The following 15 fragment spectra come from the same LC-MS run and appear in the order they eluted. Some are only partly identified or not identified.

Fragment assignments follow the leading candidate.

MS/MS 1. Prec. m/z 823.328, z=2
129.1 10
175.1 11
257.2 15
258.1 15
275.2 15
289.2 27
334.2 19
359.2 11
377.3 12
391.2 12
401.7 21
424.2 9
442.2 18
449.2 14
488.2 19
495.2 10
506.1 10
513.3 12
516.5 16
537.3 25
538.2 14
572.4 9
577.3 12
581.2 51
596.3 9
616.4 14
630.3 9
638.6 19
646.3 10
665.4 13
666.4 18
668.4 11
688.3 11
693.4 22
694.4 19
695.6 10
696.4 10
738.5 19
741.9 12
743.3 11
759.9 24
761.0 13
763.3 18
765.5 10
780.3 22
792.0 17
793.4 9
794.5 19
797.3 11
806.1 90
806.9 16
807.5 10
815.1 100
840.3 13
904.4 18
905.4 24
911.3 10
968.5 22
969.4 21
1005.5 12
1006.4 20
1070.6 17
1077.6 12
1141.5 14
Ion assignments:
* 275.2 = y2
* 840.3 = y7
* 911.3 = y8
* 968.5 = y9
* 359.2 = b4
* 506.1 = b5
* 577.3 = b6
* 806.1 = b9
* 129.1 = y1-H2O
* 257.2 = y2-H2O
* 488.2 = b5-H2O
Leading candidate: GDGEM[Oxidation]ATGAM[Dioxidation]GVMDQK - 0.50; alternatively GDGEM[Oxidation]ATGAMGVM[Dioxidation]DQK - 0.35; alternatively none of these - 0.15
Localization is not certain.

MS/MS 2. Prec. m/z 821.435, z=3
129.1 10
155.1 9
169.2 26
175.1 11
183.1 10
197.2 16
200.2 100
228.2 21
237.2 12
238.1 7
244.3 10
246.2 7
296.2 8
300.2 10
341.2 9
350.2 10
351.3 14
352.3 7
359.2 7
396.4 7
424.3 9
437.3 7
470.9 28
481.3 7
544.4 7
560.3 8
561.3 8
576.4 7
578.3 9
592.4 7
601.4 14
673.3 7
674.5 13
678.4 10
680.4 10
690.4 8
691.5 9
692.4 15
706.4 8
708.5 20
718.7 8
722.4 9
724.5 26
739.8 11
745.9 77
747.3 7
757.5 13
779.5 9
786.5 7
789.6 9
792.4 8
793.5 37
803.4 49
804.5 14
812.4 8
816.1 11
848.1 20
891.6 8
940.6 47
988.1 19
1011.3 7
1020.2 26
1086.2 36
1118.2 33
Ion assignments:
* 175.1 = y1
* 246.2 = y2
* 359.2 = y3
* 244.3 = y4 2+
* 544.4 = y5
* 601.4 = y6
* 786.5 = y7
* 940.6 = y9
* 470.9 = y9 2+
* 722.4 = y13 2+
* 779.5 = y14 2+
* 848.1 = y15 2+
* 1020.2 = y19 2+
* 680.4 = y19 3+
* 1118.2 = y21 2+
* 745.9 = y21 3+
* 228.2 = b2
* 424.3 = b4
* 481.3 = b5
* 341.2 = y3-H2O
* 200.2 = a2
* 396.4 = a4
Leading candidate: NIPVGSTVHNVEM[Oxidation]KPGK[Carbamidomethyl]GGQLAR - 0.70; alternatively none of these - 0.30

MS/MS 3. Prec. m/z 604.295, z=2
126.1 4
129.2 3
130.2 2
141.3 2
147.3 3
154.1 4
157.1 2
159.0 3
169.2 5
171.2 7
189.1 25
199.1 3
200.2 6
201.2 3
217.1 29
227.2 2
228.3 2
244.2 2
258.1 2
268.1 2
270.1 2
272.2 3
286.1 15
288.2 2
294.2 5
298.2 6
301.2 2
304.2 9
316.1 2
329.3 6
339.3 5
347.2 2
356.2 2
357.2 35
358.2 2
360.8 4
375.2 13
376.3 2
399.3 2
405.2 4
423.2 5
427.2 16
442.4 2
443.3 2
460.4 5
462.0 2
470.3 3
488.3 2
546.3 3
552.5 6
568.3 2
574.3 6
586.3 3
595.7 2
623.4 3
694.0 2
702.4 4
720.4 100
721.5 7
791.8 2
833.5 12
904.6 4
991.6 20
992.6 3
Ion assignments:
* 147.3 = y1
* 294.2 = y2
* 423.2 = y3
* 623.4 = y5
* 720.4 = y6
* 360.8 = y6 2+
* 833.5 = y7
* 904.6 = y8
* 991.6 = y9
* 217.1 = b2
* 304.2 = b3
* 375.2 = b4
* 488.3 = b5
* 129.2 = y1-H2O
* 405.2 = y3-H2O
* 702.4 = y6-H2O
* 199.1 = b2-H2O
* 286.1 = b3-H2O
* 357.2 = b4-H2O
* 470.3 = b5-H2O
* 189.1 = a2
* 358.2 = b4-H2O M+1
* 376.3 = b4 M+1
* 721.5 = y6 M+1
* 992.6 = y9 M+1
Leading candidate: SESAIPAEQ[Deamidated]FK - 0.99

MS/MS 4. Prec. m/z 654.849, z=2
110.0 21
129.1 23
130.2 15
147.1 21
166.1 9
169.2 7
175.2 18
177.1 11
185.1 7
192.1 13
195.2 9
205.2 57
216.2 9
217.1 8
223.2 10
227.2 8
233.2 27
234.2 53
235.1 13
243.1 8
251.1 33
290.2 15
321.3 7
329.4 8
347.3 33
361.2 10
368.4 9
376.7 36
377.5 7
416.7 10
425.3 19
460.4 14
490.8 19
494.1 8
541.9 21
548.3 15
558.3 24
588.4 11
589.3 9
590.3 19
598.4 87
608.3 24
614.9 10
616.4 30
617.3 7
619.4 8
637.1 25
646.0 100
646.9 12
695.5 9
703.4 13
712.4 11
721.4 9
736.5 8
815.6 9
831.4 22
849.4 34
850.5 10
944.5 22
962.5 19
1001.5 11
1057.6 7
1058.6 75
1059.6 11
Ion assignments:
* 147.1 = y1
* 234.2 = y2
* 347.3 = y3
* 460.4 = y4
* 588.4 = y5
* 815.6 = y7
* 1001.5 = y9
* 1058.6 = y10
* 598.4 = y11 2+
* 251.1 = b2
* 494.1 = b5
* 608.3 = b6
* 721.4 = b7
* 849.4 = b8
* 962.5 = b9
* 129.1 = y1-H2O
* 216.2 = y2-H2O
* 329.4 = y3-H2O
* 233.2 = b2-H2O
* 290.2 = b3-H2O
* 590.3 = b6-H2O
* 703.4 = b7-H2O
* 831.4 = b8-H2O
* 1057.6 = b10-H2O
* 223.2 = a2
* 944.5 = y8 or b9-H2O
* 646.0 = prec-H2O 2+
* 110.0 = Imm-H
* 850.5 = b8 M+1
* 1059.6 = y10 M+1
Leading candidate: [Acetyl]-AHGGENIQIISK - 0.85; alternatively none of these - 0.15

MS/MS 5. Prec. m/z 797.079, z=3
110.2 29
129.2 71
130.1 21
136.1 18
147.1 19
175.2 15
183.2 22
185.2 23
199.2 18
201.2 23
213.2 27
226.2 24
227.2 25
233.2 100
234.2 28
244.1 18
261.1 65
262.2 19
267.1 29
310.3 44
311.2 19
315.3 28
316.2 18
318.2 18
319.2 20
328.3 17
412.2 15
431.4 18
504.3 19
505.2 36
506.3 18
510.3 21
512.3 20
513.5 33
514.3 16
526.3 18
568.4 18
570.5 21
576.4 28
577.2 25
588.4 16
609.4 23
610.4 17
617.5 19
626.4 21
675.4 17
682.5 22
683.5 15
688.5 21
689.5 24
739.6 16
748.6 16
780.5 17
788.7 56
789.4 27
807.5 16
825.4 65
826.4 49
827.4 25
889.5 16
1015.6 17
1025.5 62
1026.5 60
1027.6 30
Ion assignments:
* 147.1 = y1
* 512.3 = y4
* 1025.5 = y9
* 513.5 = y9 2+
* 267.1 = b2
* 510.3 = b5
* 609.4 = b6
* 825.4 = b8
* 526.3 = b10 2+
* 626.4 = b12 2+
* 129.2 = y1-H2O
* 617.5 = b12-H2O 2+
* 110.2 = Imm-H
Leading candidate: HESGVVTDPQ[Deamidated]TVLPTTTLHEVK - 0.80; alternatively none of these - 0.20

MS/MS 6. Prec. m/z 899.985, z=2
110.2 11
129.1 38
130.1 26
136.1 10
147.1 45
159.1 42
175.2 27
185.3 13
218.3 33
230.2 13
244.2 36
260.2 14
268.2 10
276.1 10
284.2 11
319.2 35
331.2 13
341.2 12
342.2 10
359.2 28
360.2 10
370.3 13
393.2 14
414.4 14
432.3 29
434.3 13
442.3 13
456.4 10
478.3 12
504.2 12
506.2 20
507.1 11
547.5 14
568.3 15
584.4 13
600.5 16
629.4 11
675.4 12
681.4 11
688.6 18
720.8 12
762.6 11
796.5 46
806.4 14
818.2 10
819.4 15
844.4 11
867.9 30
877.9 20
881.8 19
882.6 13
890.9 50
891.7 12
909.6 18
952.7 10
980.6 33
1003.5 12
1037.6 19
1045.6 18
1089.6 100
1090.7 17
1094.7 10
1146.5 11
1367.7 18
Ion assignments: no assignments
Leading candidate: unassigned

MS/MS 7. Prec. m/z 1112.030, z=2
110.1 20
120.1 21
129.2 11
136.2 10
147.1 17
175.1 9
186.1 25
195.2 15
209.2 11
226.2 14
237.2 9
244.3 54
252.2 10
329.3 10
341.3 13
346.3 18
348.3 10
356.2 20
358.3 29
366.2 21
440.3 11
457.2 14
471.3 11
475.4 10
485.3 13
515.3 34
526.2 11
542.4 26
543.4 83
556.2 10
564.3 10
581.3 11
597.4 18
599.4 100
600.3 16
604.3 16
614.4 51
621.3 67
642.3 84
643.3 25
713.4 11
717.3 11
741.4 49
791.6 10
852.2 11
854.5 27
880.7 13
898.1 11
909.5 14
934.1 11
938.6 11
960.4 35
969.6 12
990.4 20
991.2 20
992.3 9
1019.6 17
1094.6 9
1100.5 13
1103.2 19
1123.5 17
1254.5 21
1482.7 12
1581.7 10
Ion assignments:
* 147.1 = y1
* 244.3 = y2
* 358.3 = y3
* 599.4 = y6
* 960.4 = y9
* 1123.5 = y10
* 1254.5 = y11
* 1482.7 = y13
* 1581.7 = y14
* 791.6 = y14 2+
* 909.5 = y16 2+
* 1019.6 = y18 2+
* 186.1 = b2
* 543.4 = b5
* 642.3 = b6
* 741.4 = b7
* 854.5 = b8
* 969.6 = b9
* 1100.5 = b10
* 129.2 = y1-H2O
* 226.2 = y2-H2O
* 485.3 = y5-NH3
* 581.3 = y6-H2O
* 526.2 = b5-NH3
* 515.3 = a5
* 614.4 = a6
* 713.4 = a7
* 1103.2 = prec-H2O 2+
* 110.1 = Imm-H
* 136.2 = Imm-Y
* 600.3 = y6 M+1
* 643.3 = b6 M+1
Leading candidate: GQYGHVVIDMYPLEPGSNPK, carrying a sodium ion in place of a proton (+21.982 Da) at an undetermined site - 0.90

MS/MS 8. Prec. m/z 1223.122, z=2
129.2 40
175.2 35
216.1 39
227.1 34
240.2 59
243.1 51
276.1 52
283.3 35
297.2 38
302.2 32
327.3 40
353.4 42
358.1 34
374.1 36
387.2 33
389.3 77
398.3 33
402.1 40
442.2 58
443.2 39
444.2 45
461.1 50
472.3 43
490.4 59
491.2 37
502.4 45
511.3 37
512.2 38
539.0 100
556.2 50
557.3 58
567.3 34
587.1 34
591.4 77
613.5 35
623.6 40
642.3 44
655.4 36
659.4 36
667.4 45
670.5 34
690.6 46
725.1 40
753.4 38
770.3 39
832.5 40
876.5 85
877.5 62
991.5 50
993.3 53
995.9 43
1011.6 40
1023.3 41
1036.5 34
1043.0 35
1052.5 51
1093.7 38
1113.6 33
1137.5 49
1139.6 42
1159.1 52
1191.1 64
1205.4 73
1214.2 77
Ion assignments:
* 276.1 = y2
* 389.3 = y3
* 490.4 = y4
* 591.4 = y5
* 690.6 = y6
* 876.5 = y8
* 991.5 = y9
* 1205.4 = y11
* 374.1 = b3
* 461.1 = b4
* 444.2 = b4-NH3
* 556.2 = b5-H2O
* 557.3 = b5-NH3
* 877.5 = y8 M+1
Leading candidate: MQNSLLNTHVTTIDGEVTTLEK isolated at M+1 - 0.70; alternatively MQNSLLN[Deamidated]THVTTIDGEVTTLEK - 0.30
Deamidation and a 13C precursor both add about 1 Da.

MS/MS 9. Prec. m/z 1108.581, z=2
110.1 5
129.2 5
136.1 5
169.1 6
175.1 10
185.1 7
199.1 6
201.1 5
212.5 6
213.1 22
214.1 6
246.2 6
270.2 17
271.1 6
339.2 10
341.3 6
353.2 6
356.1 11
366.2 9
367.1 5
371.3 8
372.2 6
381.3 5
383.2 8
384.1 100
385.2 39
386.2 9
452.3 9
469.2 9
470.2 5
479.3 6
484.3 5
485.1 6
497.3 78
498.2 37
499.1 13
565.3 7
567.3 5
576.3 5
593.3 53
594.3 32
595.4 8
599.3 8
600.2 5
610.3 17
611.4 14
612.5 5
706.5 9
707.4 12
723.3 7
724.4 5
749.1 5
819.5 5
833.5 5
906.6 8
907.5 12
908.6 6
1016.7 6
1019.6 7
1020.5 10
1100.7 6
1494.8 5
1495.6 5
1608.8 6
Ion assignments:
* 175.1 = y1
* 246.2 = y2
* 383.2 = y3
* 593.3 = y5
* 706.5 = y6
* 819.5 = y7
* 906.6 = y8
* 1019.6 = y9
* 213.1 = b2
* 270.2 = b3
* 384.1 = b4
* 497.3 = b5
* 610.3 = b6
* 723.3 = b7
* 576.3 = y5-NH3
* 185.1 = a2
* 356.1 = a4
* 469.2 = a5
* 366.2 = b4-H2O or y3-NH3
* 110.1 = Imm-H
Leading candidate: [Delta:H(2)C(2)]-DAGNIIIDDEDISLLPLHAR - 0.90

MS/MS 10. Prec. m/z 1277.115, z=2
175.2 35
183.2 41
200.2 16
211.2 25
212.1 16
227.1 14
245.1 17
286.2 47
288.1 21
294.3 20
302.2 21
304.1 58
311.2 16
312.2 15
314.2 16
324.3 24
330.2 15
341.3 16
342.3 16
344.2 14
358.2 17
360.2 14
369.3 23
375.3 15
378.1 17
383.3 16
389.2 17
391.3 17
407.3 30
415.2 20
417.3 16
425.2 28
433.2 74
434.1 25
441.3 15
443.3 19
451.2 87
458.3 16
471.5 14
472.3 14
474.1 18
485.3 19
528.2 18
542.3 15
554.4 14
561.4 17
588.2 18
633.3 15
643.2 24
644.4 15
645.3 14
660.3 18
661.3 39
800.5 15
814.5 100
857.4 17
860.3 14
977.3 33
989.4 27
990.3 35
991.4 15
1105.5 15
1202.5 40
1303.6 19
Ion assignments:
* 175.2 = y1
* 433.2 = y3
* 561.4 = y5
* 660.3 = y6
* 814.5 = y8
* 977.3 = y9
* 1105.5 = y11
* 1202.5 = y12
* 1303.6 = y13
* 451.2 = b3
* 661.3 = b5
* 415.2 = y3-H2O
* 286.2 = b2-H2O
* 857.4 = b7-H2O
* 633.3 = a5
* 304.1 = y2 or b2
* 643.2 = b5-H2O or y6-NH3
Leading candidate: [Acetyl]-FNM[Oxidation]PIITFIDTPGAYPGVGAEER - 0.80; alternatively none of these - 0.20

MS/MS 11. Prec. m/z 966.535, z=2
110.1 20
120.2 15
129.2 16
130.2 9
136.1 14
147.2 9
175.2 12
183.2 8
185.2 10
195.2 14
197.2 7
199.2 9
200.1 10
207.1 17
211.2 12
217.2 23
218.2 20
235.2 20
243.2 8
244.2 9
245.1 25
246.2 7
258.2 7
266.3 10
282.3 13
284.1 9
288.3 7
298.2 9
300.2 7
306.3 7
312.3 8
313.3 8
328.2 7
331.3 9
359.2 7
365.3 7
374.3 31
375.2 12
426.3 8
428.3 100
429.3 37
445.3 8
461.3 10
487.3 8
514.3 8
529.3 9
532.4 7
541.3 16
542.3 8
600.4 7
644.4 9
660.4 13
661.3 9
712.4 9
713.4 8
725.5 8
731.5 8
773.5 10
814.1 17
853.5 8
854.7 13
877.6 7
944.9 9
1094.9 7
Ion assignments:
* 147.2 = y1
* 331.3 = y3
* 428.3 = y4
* 541.3 = y5
* 725.5 = y7
* 853.5 = y8
* 1094.9 = y10
* 235.2 = b2
* 306.3 = b3
* 129.2 = y1-H2O
* 200.1 = y2-H2O
* 313.3 = y3-H2O
* 217.2 = b2-H2O
* 288.3 = b3-H2O
* 532.4 = b5-H2O
* 207.1 = a2
* 120.2 = Imm-F
* 429.3 = y4 M+1
Leading candidate: SFAPFESAQIQALIPLAK isolated at M+1 - 0.99

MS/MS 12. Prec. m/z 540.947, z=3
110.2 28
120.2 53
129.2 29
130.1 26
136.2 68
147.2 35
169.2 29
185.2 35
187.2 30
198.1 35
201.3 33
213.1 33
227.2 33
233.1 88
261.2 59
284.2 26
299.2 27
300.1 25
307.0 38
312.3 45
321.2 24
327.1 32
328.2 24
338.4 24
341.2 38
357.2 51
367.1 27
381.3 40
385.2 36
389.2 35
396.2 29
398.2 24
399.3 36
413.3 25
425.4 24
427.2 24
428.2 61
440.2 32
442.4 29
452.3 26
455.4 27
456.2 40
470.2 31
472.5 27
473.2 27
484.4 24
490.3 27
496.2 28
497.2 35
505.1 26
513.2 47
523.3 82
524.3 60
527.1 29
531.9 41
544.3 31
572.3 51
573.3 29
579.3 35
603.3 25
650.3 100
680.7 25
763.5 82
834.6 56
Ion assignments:
* 147.2 = y1
* 389.2 = y3
* 579.3 = y4
* 650.3 = y5
* 763.5 = y6
* 834.6 = y7
* 261.2 = b2
* 473.2 = b4
* 572.3 = b5
* 129.2 = y1-H2O
* 120.2 = a1
* 233.1 = a2
Leading candidate: M[Oxidation]IPDVSQALAW[Trp->Kynurenin]LEK - 0.90

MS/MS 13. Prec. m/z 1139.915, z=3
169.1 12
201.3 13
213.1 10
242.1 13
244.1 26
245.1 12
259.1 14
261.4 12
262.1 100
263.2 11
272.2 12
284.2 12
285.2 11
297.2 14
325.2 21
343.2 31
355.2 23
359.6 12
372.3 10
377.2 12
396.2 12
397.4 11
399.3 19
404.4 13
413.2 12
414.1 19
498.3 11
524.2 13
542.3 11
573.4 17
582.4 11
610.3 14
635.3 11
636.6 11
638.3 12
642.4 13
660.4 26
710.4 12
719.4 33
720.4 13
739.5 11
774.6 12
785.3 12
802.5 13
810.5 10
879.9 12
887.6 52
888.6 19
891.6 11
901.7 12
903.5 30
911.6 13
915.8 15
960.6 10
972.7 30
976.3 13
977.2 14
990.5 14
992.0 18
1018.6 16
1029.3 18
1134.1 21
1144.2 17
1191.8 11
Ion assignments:
* 262.1 = y2
* 377.2 = y3
* 660.4 = y6
* 903.5 = y8
* 1018.6 = y9
* 879.9 = y16 2+
* 992.0 = y18 2+
* 244.1 = b2
* 343.2 = b3
* 542.3 = b5
* 802.5 = b7
* 972.7 = b18 2+
* 1029.3 = b19 2+
* 1144.2 = b21 2+
* 325.2 = b3-H2O
* 396.2 = b4-H2O
* 524.2 = b5-H2O
* 638.3 = b6-NH3
* 785.3 = b7-NH3
* 1191.8 = b22-H2O 2+
* 1134.1 = prec-H2O 3+
Leading candidate: ENVAQLFNVLLGDSHGLNIETLDKDVALDSR and a sodium ion in place of a proton (+21.982 Da), position not fixed by the fragments - 0.90

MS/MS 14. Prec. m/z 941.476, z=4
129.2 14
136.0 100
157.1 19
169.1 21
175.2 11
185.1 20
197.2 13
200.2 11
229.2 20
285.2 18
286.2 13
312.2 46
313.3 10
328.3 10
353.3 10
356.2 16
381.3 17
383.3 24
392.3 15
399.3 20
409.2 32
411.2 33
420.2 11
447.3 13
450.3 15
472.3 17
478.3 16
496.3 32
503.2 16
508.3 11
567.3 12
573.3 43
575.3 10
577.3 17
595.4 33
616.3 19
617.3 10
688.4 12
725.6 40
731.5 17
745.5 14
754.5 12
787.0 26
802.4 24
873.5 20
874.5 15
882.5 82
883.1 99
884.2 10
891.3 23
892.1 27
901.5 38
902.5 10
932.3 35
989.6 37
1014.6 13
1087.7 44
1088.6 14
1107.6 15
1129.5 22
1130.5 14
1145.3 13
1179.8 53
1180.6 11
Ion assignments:
* 175.2 = y1
* 472.3 = y4
* 573.3 = y5
* 688.4 = y6
* 873.5 = y8
* 882.5 = y17 2+
* 932.3 = y18 2+
* 989.6 = y19 2+
* 1087.7 = y21 2+
* 725.6 = y21 3+
* 1179.8 = y23 2+
* 157.1 = b2
* 285.2 = b3
* 356.2 = b4
* 503.2 = b5
* 616.3 = b6
* 731.5 = b7
* 802.4 = b8
* 901.5 = b9
* 1014.6 = b10
* 1129.5 = b11
* 129.2 = a2
* 136.0 = Imm-Y
* 617.3 = b6 M+1
* 902.5 = b9 M+1
* 1130.5 = b11 M+1
Leading candidate: GVQAM[Oxidation]LDAVIDYLPSPVDVPAINGILD[Dehydrated]DGKDTPAER - 0.40; alternatively GVQAM[Oxidation]LDAVIDYLPSPVDVPAINGILDD[Dehydrated]GKDTPAER - 0.40; alternatively none of these - 0.20
Localization is not certain.

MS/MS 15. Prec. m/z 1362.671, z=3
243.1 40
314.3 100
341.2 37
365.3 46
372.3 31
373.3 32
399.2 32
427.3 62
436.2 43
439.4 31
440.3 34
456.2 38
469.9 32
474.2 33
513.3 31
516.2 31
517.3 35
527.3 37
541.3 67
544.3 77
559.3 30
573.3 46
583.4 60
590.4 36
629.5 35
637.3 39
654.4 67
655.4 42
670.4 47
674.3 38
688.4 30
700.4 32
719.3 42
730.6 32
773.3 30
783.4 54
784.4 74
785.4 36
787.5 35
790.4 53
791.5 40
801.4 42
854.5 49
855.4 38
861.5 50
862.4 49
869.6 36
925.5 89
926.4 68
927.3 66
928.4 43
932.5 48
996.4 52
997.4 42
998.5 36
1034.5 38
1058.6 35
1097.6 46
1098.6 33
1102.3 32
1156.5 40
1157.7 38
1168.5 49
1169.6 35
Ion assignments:
* 583.4 = y5
* 783.4 = y7
* 854.5 = y8
* 925.5 = y9
* 996.4 = y10
* 1097.6 = y11
* 1168.5 = y12
* 243.1 = b2
* 314.3 = b3
* 427.3 = b4
* 1102.3 = b20 2+
* 654.4 = b6 or y6
* 926.4 = y9 M+1
* 1098.6 = y11 M+1
* 1169.6 = y12 M+1
Leading candidate: LEALLNFQQVTLDLTGLDM[Oxidation]ASASLLDEATAAAEAM[Dioxidation]AMAK - 0.20; alternatively LEALLNFQQVTLDLTGLDM[Oxidation]ASASLLDEATAAAEAMAM[Dioxidation]AK - 0.15; alternatively none of these - 0.65
Localization is not certain.

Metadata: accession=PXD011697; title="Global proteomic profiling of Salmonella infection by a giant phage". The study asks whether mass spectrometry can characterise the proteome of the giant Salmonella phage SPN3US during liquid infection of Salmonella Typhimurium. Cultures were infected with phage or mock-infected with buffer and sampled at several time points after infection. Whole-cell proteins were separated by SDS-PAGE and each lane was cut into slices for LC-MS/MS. Sample conditions: organism: Salmonella enterica serovar Typhimurium; material: cells; medium: M9CA medium with glucose. enzyme=trypsin. Instrument used: Orbitrap Fusion Lumos. MS2 resolution: low (0.5 m/z tolerance).